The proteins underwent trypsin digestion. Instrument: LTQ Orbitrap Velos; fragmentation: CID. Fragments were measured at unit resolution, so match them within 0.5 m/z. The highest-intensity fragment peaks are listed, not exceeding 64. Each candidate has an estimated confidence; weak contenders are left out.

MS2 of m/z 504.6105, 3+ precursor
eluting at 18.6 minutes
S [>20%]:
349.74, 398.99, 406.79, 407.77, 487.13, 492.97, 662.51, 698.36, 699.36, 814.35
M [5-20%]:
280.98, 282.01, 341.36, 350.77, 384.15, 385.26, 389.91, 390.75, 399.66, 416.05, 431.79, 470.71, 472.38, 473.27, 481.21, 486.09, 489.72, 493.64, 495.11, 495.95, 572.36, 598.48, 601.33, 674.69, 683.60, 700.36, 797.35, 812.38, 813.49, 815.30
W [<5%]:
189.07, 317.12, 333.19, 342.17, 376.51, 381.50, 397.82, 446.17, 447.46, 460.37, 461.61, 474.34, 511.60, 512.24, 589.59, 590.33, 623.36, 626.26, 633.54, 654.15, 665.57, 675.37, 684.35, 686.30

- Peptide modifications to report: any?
  No modifications to list.

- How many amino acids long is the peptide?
  Its length is 15 residues.

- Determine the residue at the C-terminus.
  That is lysine (K).

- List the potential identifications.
  STKPSAQNPQGGIVK, very high, 99%

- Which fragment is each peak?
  {"189.07": "b2", "317.12": "b3", "349.74": "y7++", "406.79": "y8++", "407.77": "b8++", "470.71": "y9++", "473.27": "y5", "474.34": "y5 isotope", "572.36": "b6", "598.48": "y12++", "601.33": "y6", "662.51": "y13++", "683.60": "b14++", "698.36": "y7", "699.36": "y7 isotope", "797.35": "b8-NH3", "812.38": "y8", "813.49": "y8 isotope", "814.35": "b8", "815.30": "b8 isotope"}

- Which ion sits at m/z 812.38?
  It is y8 at m/z 812.38: the last 8 residues (NPQGGIVK), charge 1+.

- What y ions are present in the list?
  y5, y6, y7, y8, y9, y12 and y13.

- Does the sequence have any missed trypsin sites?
  There are none.

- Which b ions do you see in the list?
  b2, b3, b6, b8 and b14.